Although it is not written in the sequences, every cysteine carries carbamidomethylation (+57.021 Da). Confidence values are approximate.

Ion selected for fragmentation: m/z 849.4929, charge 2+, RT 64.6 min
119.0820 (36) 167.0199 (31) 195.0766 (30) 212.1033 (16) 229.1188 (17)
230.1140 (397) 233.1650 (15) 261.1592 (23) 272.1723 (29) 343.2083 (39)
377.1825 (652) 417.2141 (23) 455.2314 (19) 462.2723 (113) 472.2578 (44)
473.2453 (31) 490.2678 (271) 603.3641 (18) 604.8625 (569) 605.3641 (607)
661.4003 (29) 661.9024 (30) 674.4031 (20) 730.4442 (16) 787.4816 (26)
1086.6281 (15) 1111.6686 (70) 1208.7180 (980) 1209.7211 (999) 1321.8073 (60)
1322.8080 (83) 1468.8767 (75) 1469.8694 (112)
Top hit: TQFLPPNLLALFAPR, 0.99
Modifications: none; Elemental formula: C82H128N20O19; Theoretical neutral mass: 1696.9665 Da; Precursor error: +2.8 ppm; Matched intensity: 97%; Bond coverage: 10 of 14; Species: Homo sapiens; Neutral mass: 1696.971 Da; Residues the ladder does not order: T1-Q2, P6-L8, P14-R15
Annotated peaks:
212.1033 → b2-H2O
230.1140 → b2
233.1650 → int FL-CO
261.1592 → int FL
272.1723 → y2
343.2083 → y3
377.1825 → b3
462.2723 → a4
472.2578 → b4-H2O
473.2453 → b4-NH3
490.2678 → b4
603.3641 → y5
604.8625 → y11++
605.3641 → y11++ isotope
661.4003 → y12++
661.9024 → y12++ isotope
674.4031 → y6
787.4816 → y7
1111.6686 → y10
1208.7180 → b11
1209.7211 → b11 isotope
1321.8073 → y12
1322.8080 → y12 isotope
1468.8767 → y13
1469.8694 → y13 isotope

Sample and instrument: The sample was sourced from Homo sapiens. Digestion was done with trypsin. The experiment used HCD for fragmentation.